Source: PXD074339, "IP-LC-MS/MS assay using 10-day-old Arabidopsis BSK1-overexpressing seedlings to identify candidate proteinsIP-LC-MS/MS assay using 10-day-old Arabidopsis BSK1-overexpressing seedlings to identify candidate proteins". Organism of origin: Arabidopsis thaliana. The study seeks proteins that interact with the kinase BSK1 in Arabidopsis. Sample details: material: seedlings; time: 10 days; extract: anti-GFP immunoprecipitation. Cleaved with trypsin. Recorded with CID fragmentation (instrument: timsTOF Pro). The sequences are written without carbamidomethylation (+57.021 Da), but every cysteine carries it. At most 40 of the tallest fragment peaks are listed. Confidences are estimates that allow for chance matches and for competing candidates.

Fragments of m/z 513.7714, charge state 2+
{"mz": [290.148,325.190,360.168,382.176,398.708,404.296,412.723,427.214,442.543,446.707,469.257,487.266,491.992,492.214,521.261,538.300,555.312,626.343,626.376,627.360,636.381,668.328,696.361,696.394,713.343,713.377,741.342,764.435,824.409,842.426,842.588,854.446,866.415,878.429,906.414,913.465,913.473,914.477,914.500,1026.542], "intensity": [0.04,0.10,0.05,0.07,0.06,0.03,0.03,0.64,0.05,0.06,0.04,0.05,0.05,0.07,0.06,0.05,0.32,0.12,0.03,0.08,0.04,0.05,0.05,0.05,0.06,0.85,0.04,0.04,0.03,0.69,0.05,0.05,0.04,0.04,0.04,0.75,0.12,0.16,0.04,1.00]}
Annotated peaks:
1026.542  prec
713.377  y6
913.465  y8
842.426  y7
427.214  y3
555.312  y4
914.477  y8 iso1
626.343  y5
290.148  y2
824.409  y7-H2O
Leading candidate: IAESAKHDR
Probability correct: 0.99
Modifications: none | Molecular formula: C42H71N15O15 | Calculated monoisotopic mass: 1025.5254 Da | Precursor mass error: +2.8 ppm | Matched intensity: 74% | Cleavages seen: 7 of 8 | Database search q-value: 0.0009 | Precursor neutral mass: 1025.528 Da | Residues whose order the peaks leave open: D8-R9